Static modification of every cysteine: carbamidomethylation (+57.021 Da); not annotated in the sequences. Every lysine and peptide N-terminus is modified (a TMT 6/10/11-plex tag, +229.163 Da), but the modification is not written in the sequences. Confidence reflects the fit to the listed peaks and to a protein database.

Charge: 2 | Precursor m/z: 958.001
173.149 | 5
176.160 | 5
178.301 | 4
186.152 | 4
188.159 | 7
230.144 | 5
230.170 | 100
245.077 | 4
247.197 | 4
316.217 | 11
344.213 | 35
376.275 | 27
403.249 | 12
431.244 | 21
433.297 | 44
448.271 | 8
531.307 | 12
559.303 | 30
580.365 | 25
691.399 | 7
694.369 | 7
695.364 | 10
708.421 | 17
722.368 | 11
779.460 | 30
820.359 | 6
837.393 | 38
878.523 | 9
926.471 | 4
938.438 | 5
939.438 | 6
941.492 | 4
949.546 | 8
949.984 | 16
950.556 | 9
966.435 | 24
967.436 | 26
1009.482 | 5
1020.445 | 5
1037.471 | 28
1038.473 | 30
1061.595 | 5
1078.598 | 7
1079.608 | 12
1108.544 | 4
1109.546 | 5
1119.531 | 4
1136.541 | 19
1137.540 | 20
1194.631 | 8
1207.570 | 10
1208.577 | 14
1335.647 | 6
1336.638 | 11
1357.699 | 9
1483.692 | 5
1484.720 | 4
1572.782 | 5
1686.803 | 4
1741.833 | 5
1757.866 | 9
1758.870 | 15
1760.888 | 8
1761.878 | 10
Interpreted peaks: 230.170: cleaved tag | 245.077: internal DE | 316.217: a1 | 344.213: b1 | 376.275: y1 | 403.249: a2 | 431.244: b2 | 433.297: y2 | 531.307: a3 | 559.303: b3 | 580.365: y3 | 691.399: y4-NH3 | 694.369: a4 | 708.421: y4 | 722.368: b4 | 779.460: y5 | 820.359: b5-NH3 | 837.393: b5 | 878.523: y6 | 938.438: a6 | 966.435: b6 | 967.436: b6+i | 1009.482: a7 | 1020.445: b7-NH3 | 1037.471: b7 | 1038.473: b7+i | 1078.598: y8 | 1108.544: a8 | 1136.541: b8 | 1137.540: b8+i | 1207.570: b9 | 1208.577: b9+i | 1335.647: b10
Putative peptide: NSQYDEAVAQFGK
How sure: high
Formula: C79[13C]8H133N19[15N]2O27; Calculated mass: 1913.9889 Da; Cleavages seen: 12 of 12; Protein's organism: Mus musculus; Measured neutral mass: 1913.987 Da; Peptide ends: one end was not made by the enzyme; Order not shown by the fragments: none

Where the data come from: Species listed for the study: Homo sapiens and Mus musculus. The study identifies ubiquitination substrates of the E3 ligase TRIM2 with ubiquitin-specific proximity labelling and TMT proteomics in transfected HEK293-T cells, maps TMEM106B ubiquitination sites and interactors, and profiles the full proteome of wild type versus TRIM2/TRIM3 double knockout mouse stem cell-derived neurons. The sample: method: TMT isobaric labelling, high pH reversed-phase fractionation, nanoLC-MS/MS DDA; fraction: fraction 10. The digest was prepared with trypsin. How were the ions fragmented? By HCD.